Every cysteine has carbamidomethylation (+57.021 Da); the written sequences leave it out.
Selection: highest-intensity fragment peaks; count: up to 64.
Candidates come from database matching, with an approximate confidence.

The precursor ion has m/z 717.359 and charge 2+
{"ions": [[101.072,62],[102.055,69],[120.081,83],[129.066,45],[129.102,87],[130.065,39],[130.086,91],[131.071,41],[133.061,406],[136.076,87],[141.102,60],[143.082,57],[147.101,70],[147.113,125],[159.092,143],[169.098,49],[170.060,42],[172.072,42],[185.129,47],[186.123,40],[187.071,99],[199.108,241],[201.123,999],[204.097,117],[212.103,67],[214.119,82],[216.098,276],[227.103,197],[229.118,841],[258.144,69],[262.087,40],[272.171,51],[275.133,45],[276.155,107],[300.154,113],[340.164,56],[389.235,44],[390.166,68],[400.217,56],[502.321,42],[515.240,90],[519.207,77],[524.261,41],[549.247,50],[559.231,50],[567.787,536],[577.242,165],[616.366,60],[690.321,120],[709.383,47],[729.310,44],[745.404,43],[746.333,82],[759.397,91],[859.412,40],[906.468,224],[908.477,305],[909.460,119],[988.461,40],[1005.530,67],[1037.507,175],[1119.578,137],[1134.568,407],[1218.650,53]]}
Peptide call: DLAPEYENLLEK (secure)
Chemical formula: C64H100N14O23; Share of listed intensity explained: 60%; Cleavages seen: 10 of 11; Measured neutral mass: 1432.703 Da; Order taken from the database: D1-L2
Interpreted peaks:
* 201.123 = a2
* 229.118 = b2
* 567.787 = y9²⁺
* 1134.568 = y9
* 908.477 = y7
* 199.108 = internal-PE-CO
* 227.103 = internal-PE
* 1037.507 = y8
* 147.113 = y1
* 300.154 = b3
* 276.155 = y2
* 130.086 = y1-NH3
* 136.076 = imm(Y)
* 129.102 = y1-H2O
* 746.333 = internal-PEYENL
* 519.207 = internal-PEYE
* 258.144 = y2-H2O
* 102.055 = imm(E)
* 390.166 = internal-PEY
* 141.102 = internal-AP-CO
* 616.366 = y5
* 169.098 = internal-AP
* 185.129 = internal-LA
* 389.235 = y3
* 745.404 = y6
* 502.321 = y4

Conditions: Digestion of the proteins employed trypsin. For these measurements the instrument was Q Exactive HF and fragmentation was done by HCD.